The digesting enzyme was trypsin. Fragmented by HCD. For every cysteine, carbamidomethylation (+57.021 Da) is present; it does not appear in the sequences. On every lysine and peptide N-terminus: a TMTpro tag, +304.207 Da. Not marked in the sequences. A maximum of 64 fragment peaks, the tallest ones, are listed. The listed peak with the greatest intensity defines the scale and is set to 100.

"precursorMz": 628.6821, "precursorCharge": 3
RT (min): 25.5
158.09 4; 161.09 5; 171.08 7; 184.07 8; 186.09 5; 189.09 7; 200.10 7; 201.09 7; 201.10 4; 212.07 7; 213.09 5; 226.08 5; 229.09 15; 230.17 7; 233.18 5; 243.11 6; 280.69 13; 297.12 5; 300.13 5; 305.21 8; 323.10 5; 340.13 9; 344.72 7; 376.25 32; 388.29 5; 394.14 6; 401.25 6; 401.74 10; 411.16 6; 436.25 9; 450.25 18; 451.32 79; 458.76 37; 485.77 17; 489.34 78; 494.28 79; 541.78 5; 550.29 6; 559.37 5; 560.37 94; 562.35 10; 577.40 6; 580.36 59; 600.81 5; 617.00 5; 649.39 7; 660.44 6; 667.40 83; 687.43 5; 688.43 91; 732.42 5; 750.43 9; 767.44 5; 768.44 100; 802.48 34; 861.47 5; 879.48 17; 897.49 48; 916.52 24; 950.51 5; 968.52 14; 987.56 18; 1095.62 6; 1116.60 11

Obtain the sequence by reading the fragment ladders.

A precursor at m/z 628.6821 with charge 3+ means a neutral mass of 1883.024 Da.

y series, read from the C-terminus, starting from water plus a proton (19.018):
y1 451.32: +432.30 = K(+304.21)
y2 580.36: +129.04 = E
y3 667.40: +87.04 = S
y4 768.44: +101.04 = T
y5 897.49: +129.05 = E
y6 968.52: +71.03 = A
From the last y ion to the whole peptide (MH+): 915.51 = a gap, not read here

b ions read from the N-terminal end; the starting point is a proton (1.007):
b1 376.25: +375.24 = A with the terminal +304.21
b2 489.34: +113.09 = L/I
b3 560.37: +71.03 = A
b4 688.43: +128.06 = Q
b5 802.48: +114.05 = N
b6 916.52: +114.04 = N
b7 987.56: +71.04 = A
b8 1116.60: +129.04 = E

Assigned peptide ALAQNNAETSEK, theoretical mass 1883.025 Da. The mass differences alone cannot distinguish L from I.

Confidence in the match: high, 99%
Interpreted peaks:
mz,ion
451.32,y1 +K
580.36,y2 +E
667.40,y3 +S
768.44,y4 +T
897.49,y5 +E
968.52,y6 +A
376.25,b1 +A
489.34,b2 +L
560.37,b3 +A
688.43,b4 +Q
802.48,b5 +N
916.52,b6 +N
987.56,b7 +A
1116.60,b8 +E
562.35,y2-H2O
649.39,y3-H2O
750.43,y4-H2O
879.48,y5-H2O
950.51,y6-H2O
660.44,a4
158.09,internal-NA-CO
161.09,internal-TS-CO
171.08,internal-TS-H2O
186.09,internal-NA
189.09,internal-TS
200.10,internal-AQ
201.09,internal-AE
201.10,internal-NN-CO
229.09,internal-NN
243.11,internal-QN
300.13,internal-NNA
305.21,cleaved tag